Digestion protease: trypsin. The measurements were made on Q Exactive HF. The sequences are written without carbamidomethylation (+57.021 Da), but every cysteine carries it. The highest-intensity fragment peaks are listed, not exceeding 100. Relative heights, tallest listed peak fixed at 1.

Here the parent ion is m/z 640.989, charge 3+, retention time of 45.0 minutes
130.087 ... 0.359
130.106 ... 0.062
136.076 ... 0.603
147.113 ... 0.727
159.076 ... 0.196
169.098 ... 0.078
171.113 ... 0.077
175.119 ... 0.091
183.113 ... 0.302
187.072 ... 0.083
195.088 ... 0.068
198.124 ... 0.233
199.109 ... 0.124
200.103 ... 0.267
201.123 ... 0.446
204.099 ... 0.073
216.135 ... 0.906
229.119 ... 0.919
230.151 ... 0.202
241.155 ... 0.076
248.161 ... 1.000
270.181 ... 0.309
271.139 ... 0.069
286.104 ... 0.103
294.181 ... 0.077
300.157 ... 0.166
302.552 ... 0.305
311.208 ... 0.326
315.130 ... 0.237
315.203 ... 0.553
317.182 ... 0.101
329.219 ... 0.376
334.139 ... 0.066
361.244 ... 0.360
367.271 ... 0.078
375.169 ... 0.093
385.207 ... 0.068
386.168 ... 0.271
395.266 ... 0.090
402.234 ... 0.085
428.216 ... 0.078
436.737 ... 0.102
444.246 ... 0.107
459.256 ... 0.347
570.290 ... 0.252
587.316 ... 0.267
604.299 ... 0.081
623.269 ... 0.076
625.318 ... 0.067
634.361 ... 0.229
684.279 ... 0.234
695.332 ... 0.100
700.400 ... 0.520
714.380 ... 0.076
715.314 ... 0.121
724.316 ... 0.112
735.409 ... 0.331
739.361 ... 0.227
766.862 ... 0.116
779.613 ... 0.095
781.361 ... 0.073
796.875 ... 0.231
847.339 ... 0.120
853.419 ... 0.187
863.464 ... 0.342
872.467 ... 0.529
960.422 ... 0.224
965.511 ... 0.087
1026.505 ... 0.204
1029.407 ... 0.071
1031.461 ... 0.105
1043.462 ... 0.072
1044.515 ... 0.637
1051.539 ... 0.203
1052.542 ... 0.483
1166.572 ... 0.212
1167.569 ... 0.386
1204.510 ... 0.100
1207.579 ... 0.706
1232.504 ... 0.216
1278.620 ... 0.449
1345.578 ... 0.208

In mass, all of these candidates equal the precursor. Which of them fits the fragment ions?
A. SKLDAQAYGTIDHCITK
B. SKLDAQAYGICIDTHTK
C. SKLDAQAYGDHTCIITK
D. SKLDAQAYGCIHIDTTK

C, peptide SKLDAQAYGDHTCIITK. Per candidate, the matched b and y ions number 14 for A, 13 for B, 19 for C and 13 for D.

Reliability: almost certain
Annotated peaks: 248.161 y2, 229.119 int. LD, 216.135 b2, 147.113 y1, 1207.579 y10, 1044.515 y9, 136.076 immonium Y, 872.467 y7, 1278.620 y11, 201.123 int. LD-CO, 329.219 b3, 361.244 y3, 130.087 y1-NH3, 735.409 y6, 311.208 b3-H2O, 386.168 int. DAQA, 200.103 int. AQ, 315.130 int. DAQ, 198.124 b2-H2O, 796.875 y14^2, 634.361 y5, 739.361 y13^2, 1026.505 y9-H2O, 230.151 y2-H2O, 159.076 int. DA-CO, 853.419 y15^2, 300.157 int. LDA, 199.109 b2-NH3, 715.314 b13-H2O^2, 724.316 b13^2, 444.246 b4, 436.737 y7^2, 695.332 y12-NH3^2, 375.169 int. TCI, 187.072 int. DA, 604.299 y10^2, 428.216 int. LDAQ, 714.380 b7, 271.139 int. AQA